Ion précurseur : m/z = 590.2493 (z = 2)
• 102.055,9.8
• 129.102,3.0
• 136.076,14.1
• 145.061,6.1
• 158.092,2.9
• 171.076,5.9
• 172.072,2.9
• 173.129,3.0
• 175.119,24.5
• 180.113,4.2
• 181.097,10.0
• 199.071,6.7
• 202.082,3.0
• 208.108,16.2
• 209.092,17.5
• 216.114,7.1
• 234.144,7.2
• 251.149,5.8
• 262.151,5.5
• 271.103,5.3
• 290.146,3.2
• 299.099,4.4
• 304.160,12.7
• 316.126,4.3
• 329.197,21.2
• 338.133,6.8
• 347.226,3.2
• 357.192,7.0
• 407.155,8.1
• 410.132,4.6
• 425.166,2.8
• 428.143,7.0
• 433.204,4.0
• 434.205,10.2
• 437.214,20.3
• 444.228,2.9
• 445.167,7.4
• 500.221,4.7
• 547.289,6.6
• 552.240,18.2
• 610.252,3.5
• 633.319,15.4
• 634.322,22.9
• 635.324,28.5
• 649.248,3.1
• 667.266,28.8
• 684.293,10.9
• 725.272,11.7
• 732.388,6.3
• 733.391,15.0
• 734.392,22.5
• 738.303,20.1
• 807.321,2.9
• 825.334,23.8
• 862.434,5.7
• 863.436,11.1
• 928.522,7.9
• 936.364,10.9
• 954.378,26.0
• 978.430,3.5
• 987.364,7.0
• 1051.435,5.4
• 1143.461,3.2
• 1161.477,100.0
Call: QPESADDFDR
P(correct): 0.99
Chemical formula: C48H70N14O21; Calculated monoisotopic mass: 1178.4840 Da; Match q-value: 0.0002; Observed mass: 1178.484 Da; Order taken from the database: none
Peak assignments: 102.055 [imm E], 158.092 [y1-NH3+], 175.119 [y1+], 208.108 [b2-H2O+], 209.092 [b2-NH3+], 290.146 [y2+], 338.133 [b3-NH3+], 425.166 [b4-NH3+], 437.214 [y3+], 552.240 [y4+], 667.266 [y5+], 725.272 [b7-H2O+], 738.303 [y6+], 807.321 [y7-H2O+], 825.334 [y7+], 936.364 [y8-H2O+], 954.378 [y8+], 987.364 [b9-H2O+], 1051.435 [y9+]

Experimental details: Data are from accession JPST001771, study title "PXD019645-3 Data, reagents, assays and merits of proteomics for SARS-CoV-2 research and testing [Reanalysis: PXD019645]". Sample details: material: cells. Proteolysis was carried out with trypsin. For these measurements the instrument was Orbitrap Fusion Lumos.